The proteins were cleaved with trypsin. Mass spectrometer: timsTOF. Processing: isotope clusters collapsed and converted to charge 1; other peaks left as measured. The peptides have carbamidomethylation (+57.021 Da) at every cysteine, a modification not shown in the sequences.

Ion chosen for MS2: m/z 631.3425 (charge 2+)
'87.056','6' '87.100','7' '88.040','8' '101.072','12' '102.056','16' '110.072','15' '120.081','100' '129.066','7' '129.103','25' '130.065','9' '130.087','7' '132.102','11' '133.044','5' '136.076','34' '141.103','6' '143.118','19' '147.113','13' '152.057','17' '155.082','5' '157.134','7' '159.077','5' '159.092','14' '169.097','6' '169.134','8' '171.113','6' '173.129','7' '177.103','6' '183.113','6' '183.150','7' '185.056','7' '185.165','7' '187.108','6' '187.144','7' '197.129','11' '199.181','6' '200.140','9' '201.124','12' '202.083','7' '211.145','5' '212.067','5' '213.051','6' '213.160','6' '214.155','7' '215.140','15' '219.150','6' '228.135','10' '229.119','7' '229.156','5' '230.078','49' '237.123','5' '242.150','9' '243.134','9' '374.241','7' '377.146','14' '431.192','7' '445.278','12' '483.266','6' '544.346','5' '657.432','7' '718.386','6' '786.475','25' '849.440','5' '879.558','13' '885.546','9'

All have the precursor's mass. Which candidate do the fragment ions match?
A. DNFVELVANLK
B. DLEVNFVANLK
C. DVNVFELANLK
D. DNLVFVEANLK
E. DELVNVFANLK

Selected: A, DNFVELVANLK. Count of matched b and y ions: 9 for A, 5 for B, 3 for C, 4 for D and 3 for E.

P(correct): 99%
What each peak is: 147.11 = y1 | 374.24 = y3 | 445.28 = y4 | 544.35 = y5 | 657.43 = y6 | 786.48 = y7 | 885.55 = y8 | 230.08 = b2 | 377.15 = b3 | 129.10 = y1-H2O | 130.09 = y1-NH3 | 212.07 = b2-H2O | 213.05 = b2-NH3 | 88.04 = a1 | 202.08 = a2 | 87.06 = N immonium | 102.06 = E immonium | 120.08 = F immonium